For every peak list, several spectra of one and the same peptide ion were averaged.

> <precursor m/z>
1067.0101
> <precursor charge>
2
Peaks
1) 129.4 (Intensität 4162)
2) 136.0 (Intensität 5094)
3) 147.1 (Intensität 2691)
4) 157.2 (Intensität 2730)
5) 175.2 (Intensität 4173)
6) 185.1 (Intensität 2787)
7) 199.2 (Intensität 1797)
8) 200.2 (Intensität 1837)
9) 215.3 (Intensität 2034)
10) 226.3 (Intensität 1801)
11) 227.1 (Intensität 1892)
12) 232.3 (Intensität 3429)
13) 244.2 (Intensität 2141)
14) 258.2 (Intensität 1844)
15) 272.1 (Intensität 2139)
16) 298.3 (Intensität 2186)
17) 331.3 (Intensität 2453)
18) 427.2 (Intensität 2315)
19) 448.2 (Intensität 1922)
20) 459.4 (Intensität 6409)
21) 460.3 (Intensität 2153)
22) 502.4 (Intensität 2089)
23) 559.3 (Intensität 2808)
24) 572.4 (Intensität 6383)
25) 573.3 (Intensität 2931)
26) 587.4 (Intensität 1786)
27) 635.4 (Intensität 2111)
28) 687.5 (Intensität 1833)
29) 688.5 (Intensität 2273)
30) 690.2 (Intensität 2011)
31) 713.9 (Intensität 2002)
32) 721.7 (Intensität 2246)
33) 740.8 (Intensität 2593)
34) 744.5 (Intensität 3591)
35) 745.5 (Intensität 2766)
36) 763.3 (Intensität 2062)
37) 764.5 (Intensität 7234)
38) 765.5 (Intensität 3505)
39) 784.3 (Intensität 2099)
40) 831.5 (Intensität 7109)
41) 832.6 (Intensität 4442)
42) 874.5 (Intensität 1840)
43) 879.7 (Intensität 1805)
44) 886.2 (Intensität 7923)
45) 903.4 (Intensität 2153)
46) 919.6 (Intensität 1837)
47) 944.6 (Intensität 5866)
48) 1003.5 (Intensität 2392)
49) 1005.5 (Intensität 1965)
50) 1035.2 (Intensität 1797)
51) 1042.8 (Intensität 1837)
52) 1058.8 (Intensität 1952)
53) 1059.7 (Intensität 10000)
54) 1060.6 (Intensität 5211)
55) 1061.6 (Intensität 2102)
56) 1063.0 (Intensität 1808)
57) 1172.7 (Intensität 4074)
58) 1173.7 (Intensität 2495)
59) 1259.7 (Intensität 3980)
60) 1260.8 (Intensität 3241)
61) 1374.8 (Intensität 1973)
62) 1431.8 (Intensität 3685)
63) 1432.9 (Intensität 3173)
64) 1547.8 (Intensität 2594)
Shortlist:
1. ALIEC[Carbamidomethyl]DGDSIDLSGDIGAVGR (99%)
PTMs: carbamidomethylation on C5
Calculated mass: 2132.0056 Da
Intensity explained: 54%
Stretches of unproven order: A1-L2, G17-A18
Peak labels: y11 (1059.7); y9 (831.5); y5 (459.4); y6 (572.4); y10 (944.6); y11 isotope (1060.6); y9 isotope (832.6); y1 (175.2); y12 (1172.7); y13 (1259.7); y15 (1431.8); y8 (744.5); y2 (232.3); y13 isotope (1260.8); y15 isotope (1432.9); y6 isotope (573.3); a5 (559.3); b2 (185.1); a2 or y1-H2O (157.2); y12 isotope (1173.7); y3 (331.3); b4 (427.2); b3 (298.3); y5 isotope (460.3); y2-NH3 (215.3); y14 (1374.8); b8 (874.5); y7 (687.5); b5 (587.4)

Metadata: Organism(s): Zea mays. The spectra were recorded with HCD fragmentation. MS2 resolution: low (0.5 m/z tolerance).